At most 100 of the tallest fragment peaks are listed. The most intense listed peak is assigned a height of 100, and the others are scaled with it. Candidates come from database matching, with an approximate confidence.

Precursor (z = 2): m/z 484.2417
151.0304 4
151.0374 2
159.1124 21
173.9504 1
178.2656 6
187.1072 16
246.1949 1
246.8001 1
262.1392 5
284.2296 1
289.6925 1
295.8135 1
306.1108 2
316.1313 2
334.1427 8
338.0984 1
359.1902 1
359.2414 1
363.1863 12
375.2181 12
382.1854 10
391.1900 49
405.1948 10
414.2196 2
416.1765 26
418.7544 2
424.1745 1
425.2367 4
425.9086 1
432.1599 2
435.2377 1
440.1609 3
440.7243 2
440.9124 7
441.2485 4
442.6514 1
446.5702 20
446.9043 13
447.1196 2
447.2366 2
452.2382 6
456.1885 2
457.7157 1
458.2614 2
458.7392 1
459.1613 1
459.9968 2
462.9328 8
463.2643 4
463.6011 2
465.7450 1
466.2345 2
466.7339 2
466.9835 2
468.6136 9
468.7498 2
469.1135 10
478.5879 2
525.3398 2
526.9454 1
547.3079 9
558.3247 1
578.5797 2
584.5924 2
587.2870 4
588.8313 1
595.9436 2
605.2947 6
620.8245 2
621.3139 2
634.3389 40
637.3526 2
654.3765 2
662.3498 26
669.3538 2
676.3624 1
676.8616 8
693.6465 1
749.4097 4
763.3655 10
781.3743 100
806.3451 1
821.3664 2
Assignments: {"262.1392": "y2", "363.1863": "y3", "547.3079": "y5", "634.3389": "y6", "781.3743": "y7", "391.1900": "y7^2+", "440.7243": "y8^2+", "187.1072": "b2", "334.1427": "b3", "605.2947": "b6", "821.3664": "b8", "458.2614": "y4-H2O", "763.3655": "y7-H2O", "359.1902": "y7-CH4SO^2+", "382.1854": "y7-H2O^2+", "316.1313": "b3-H2O", "587.2870": "b6-H2O", "159.1124": "a2", "452.2382": "parent-CH4SO^2+", "306.1108": "int(M[Oxidation]SA)"}
ID: SVM[Oxidation]SALTDK
ID confidence: confident, 99%
Calculated mass: 966.4692 Da | Share of listed intensity explained: 55% | Bonds covered: 7 of 8 | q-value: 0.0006 | Stretches of unproven order: A5-L6

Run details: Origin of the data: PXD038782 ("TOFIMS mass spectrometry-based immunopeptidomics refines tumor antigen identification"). The sample derives from Homo sapiens. Experimental condition: extract: HLA ligand immunoaffinity purification; method: Orbitrap Fusion Lumos DDA. Sample preparation did not include digestion with a protease. Precursor fragmentation: CID.